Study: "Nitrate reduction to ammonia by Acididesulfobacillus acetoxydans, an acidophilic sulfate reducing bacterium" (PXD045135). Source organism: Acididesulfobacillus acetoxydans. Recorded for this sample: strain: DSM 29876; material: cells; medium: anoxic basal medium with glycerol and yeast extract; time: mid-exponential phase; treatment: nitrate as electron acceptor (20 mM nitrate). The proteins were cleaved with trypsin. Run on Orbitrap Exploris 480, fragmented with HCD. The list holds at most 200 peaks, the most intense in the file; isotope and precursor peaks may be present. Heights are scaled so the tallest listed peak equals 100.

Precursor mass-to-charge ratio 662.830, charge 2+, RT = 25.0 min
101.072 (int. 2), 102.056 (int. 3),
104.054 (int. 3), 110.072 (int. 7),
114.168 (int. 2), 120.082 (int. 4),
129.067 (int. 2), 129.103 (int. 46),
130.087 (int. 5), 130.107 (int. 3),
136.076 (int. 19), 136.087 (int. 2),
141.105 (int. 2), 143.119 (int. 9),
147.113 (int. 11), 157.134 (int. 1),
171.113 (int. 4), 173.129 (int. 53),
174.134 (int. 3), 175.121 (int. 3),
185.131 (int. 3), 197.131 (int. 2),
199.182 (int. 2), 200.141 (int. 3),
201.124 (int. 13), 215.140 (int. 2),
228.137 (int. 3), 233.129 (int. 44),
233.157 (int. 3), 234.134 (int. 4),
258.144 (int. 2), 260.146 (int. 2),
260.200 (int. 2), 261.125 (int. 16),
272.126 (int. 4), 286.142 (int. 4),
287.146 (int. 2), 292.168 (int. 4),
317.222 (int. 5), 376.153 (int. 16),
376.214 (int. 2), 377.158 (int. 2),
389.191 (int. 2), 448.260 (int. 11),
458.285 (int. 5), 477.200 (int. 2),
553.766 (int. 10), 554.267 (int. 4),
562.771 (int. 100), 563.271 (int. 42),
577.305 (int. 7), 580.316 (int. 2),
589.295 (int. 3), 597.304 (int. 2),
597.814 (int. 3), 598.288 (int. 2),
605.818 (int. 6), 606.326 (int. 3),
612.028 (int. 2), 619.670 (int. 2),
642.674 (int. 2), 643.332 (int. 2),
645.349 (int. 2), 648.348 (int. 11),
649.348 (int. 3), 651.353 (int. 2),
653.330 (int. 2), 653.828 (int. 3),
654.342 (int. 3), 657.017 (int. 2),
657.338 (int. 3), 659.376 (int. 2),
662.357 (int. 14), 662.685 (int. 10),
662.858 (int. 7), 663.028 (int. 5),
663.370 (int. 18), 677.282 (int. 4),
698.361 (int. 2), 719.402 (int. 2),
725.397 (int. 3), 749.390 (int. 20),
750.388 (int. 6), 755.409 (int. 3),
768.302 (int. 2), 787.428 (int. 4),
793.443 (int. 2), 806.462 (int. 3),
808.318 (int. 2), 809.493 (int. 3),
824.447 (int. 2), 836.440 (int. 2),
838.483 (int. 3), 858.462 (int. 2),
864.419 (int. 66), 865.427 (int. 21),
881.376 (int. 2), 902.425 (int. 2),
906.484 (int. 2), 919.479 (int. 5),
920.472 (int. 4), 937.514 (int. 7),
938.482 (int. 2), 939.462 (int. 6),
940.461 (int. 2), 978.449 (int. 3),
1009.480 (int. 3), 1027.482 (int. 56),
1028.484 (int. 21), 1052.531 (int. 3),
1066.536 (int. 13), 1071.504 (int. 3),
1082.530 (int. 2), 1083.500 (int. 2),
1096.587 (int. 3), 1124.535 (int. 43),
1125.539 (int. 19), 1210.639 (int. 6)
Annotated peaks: [(102.06, "immonium E"), (104.05, "immonium M"), (129.10, "y1-H2O+"), (130.09, "y1-NH3+"), (130.11, "y1-H2O+ 13C"), (136.08, "immonium Y"), (143.12, "int. GL-CO"), (147.11, "y1+"), (171.11, "int. GL"), (173.13, "a2+"), (174.13, "a2+ 13C"), (201.12, "b2+"), (233.13, "int. PY-CO"), (234.13, "int. PY-CO 13C"), (260.20, "y2+"), (261.13, "int. PY"), (317.22, "y3+"), (376.15, "int. PYD"), (377.16, "int. PYD 13C"), (448.26, "y4+"), (477.20, "int. PYDT"), (553.77, "y10-H2O++"), (554.27, "y10-H2O++ 13C"), (562.77, "y10++"), (563.27, "y10++ 13C"), (577.31, "y5+"), (648.35, "y6+"), (649.35, "y6+ 13C"), (653.83, "prec-H2O++"), (677.28, "int. PYDTAE"), (749.39, "y7+"), (750.39, "y7+ 13C"), (864.42, "y8+"), (865.43, "y8+ 13C"), (1009.48, "y9-H2O+"), (1027.48, "y9+"), (1028.48, "y9+ 13C"), (1124.54, "y10+"), (1125.54, "y10+ 13C")]
Putative peptide: SLPYDTAEMGLK
Reliability: near certain, 99%
PTMs: none
Calculated mass: 1323.6381 Da
Matched intensity: 72%
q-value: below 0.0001
Species: Acididesulfobacillus acetoxydans
Precursor neutral mass: 1323.645 Da
Order not shown by the fragments: S1-L2